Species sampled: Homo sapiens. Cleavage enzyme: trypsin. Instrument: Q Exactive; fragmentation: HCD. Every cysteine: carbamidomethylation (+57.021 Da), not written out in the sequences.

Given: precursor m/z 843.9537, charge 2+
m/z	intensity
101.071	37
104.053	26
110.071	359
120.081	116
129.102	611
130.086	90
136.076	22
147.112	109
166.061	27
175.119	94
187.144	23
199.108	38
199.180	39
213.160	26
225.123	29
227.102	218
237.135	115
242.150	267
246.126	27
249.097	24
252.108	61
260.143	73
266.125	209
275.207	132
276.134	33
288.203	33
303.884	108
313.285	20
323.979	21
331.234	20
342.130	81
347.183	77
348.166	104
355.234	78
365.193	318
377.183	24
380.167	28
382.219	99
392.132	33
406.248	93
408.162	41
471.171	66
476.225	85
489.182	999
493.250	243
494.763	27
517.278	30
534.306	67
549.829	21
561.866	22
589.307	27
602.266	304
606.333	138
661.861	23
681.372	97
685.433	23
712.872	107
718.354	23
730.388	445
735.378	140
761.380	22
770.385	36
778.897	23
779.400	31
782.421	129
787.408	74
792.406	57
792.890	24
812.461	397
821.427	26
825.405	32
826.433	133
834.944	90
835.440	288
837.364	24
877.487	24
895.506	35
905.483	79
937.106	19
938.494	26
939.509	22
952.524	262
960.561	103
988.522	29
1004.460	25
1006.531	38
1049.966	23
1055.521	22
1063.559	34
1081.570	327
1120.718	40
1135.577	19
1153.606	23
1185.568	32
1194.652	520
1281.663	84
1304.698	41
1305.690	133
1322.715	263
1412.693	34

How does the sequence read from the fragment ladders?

Precursor record: m/z 843.9537 | charge 2+ | neutral mass 1685.893 Da.

In the y series, reading runs from the C-terminus and begins at water plus a proton (19.018):
y1 147.112: +128.094 = K
y2 275.207: +128.095 = K
y3 406.248: +131.041 = M
y4 534.306: +128.058 = Q
y5 681.372: +147.066 = F
y6 782.421: +101.049 = T
y7 895.506: +113.085 = L/I
y8 952.524: +57.018 = G
y9 1081.570: +129.046 = E
y10 1194.652: +113.082 = L/I
y11 1322.715: +128.063 = Q
Last y -> MH+ (whole peptide): 364.19 = residues left unassigned

The b ladder begins at 1.007 (a proton) and is read from the N-terminus:
b 365.193: +364.186 = residues left unassigned
b 493.250: +128.057 = Q
b 606.333: +113.083 = L/I
b 735.378: +129.045 = E
b 792.406: +57.028 = G
b 905.483: +113.077 = L/I
b 1006.531: +101.048 = T
b 1153.606: +147.075 = F
b 1281.663: +128.057 = Q
b 1412.693: +131.030 = M
From: last b ion; to: whole peptide (MH+ - H2O); difference: 256.20 = tentatively K + K

Putting the steps together: [364.186 Da]QLEGLTFQMKK. This is not a full sequence. Leu and Ile weigh the same, so both are written L.

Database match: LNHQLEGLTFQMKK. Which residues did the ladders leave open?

- LNH: calculated 364.186, observed 364.186
Calculated mass 1685.892 Da; observed 1685.893 Da.

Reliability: very strong
Peak identities: 101.071 is imm(Q); 104.053 is imm(M); 110.071 is imm(H); 120.081 is imm(F); 129.102 is y1-H2O; 130.086 is y1-NH3; 147.112 is y1; 242.150 is QL internal; 252.108 is NH internal; 260.143 is MK internal; 266.125 is HQ internal; 275.207 is y2; 276.134 is FQ internal; 347.183 is b3-H2O; 348.166 is b3-NH3; 365.193 is b3; 377.183 is TFQ internal; 380.167 is NHQ internal; 406.248 is y3; 476.225 is b4-NH3; 493.250 is b4; 494.763 is b9-H2O^2+; 517.278 is y4-NH3; 534.306 is y4; 589.307 is b5-NH3; 606.333 is b5; 661.861 is y11^2+; 681.372 is y5; 718.354 is b6-NH3; 730.388 is y12^2+; 735.378 is b6; 778.897 is y13-NH3^2+; 779.400 is y13-NH3^2+ M+1; 782.421 is y6; 787.408 is y13^2+; 792.406 is b7; 834.944 is precursor-H2O^2+; 835.440 is precursor-NH3^2+; 877.487 is y7-H2O; 895.506 is y7; 905.483 is b8; 952.524 is y8; 988.522 is b9-H2O; 1006.531 is b9; 1063.559 is y9-H2O; 1081.570 is y9; 1135.577 is b10-H2O; 1153.606 is b10; 1194.652 is y10; 1281.663 is b11; 1304.698 is y11-H2O; 1305.690 is y11-NH3; 1322.715 is y11; 1412.693 is b12